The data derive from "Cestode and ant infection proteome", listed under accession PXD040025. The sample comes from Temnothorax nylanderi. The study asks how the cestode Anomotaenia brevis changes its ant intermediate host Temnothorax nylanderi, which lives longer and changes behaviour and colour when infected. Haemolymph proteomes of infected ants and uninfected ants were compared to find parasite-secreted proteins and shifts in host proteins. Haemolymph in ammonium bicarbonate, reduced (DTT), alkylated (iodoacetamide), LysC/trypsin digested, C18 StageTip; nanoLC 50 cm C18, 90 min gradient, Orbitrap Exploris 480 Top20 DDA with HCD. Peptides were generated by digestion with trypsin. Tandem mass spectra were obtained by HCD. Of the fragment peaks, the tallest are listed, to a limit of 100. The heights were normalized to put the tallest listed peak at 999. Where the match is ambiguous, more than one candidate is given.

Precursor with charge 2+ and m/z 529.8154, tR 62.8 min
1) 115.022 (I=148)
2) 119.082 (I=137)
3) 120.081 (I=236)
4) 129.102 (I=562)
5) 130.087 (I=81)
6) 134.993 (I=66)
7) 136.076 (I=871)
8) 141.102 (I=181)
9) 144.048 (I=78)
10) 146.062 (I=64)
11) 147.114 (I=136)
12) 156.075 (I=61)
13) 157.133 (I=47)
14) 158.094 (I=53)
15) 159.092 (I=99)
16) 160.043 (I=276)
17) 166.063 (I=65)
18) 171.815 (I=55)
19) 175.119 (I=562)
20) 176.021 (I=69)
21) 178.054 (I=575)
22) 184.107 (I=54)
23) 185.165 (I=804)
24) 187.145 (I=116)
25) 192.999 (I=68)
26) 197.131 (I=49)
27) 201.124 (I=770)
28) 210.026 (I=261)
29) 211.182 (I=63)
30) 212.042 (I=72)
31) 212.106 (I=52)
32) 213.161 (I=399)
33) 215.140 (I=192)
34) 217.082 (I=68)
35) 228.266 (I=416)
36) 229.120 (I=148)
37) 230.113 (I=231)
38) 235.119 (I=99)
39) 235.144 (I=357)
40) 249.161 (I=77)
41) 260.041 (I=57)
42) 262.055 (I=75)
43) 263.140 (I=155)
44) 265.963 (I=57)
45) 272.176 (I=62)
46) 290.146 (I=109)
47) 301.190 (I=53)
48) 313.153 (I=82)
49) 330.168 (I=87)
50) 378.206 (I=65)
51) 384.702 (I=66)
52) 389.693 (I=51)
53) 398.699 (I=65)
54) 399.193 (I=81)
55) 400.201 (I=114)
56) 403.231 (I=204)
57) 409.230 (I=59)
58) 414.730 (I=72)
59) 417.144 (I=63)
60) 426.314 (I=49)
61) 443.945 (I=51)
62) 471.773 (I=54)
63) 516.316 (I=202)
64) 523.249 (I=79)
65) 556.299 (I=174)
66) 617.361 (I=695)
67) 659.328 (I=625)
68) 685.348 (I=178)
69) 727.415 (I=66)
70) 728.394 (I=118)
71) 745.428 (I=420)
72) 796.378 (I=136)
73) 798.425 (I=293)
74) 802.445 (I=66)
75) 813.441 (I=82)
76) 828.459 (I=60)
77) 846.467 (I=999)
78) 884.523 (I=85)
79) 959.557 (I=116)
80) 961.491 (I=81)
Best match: VLTQTILDR
ID confidence: confident
Modifications: none
Elemental formula: C46H83N13O15
Monoisotopic mass: 1057.6132 Da
Error: +2.9 ppm
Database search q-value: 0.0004
Peak labels:
y1 175.119
y2 290.146
y3 403.231
y4 516.316
y5 617.361
y6 745.428
y7 846.467
y8 959.557
b2 213.161
b8 884.523
y1-NH3 158.094
y6-H2O 727.415
y6-NH3 728.394
y7-H2O 828.459
y7-H2O 2+ 414.730
y8-NH3 2+ 471.773
a2 185.165
Further peaks fit a co-eluting peptide: VYLEFPHR [z=2] - b2 263.140, y3 409.230, y4 556.299, y5 685.348, y6 798.425, y7 961.491